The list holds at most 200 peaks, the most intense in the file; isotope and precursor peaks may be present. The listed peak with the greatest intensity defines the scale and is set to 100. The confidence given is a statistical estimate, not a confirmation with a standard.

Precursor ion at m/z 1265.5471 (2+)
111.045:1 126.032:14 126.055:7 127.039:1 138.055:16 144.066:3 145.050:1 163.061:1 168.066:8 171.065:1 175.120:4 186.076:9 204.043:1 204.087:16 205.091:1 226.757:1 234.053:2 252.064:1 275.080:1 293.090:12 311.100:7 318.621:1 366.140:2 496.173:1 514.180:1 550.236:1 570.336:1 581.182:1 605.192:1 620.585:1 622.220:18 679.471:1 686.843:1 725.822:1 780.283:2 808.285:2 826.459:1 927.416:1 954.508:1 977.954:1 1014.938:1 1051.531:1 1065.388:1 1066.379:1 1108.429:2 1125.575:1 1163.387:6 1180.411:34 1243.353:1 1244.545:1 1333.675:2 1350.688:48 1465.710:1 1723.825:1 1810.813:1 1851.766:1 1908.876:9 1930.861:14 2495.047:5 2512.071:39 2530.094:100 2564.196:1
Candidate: NGANGADGEAGEDGPAGNQGAQGPAGLR, carrying a sodium ion in place of a proton (+21.982 Da) at an undetermined site
Assignment confidence: 40%
Observed mass: 2529.080 Da
Matched peaks:
y1 175.120
y6 570.336
y9 826.459
y10 954.508
y12 1125.575
y15 1350.688
y16 1465.710
y21 1908.876
b7 622.220
b9 808.285
b12 1065.388
b13 1180.411
y11-NH3 1051.531
y22-NH3²⁺ 1014.938
b7-NH3 605.192
b13-NH3 1163.387
a9 780.283
p 2530.094

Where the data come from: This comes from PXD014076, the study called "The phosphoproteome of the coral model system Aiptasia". The material is from Exaiptasia diaphana. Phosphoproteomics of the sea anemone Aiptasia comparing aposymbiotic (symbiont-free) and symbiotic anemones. The sample: material: whole anemones; extract: TiO2 phosphopeptide enrichment after high pH fractionation. Protease: trypsin. These are deconvoluted peaks, so an ion of higher charge, the precursor included, can appear at its 1+ m/z.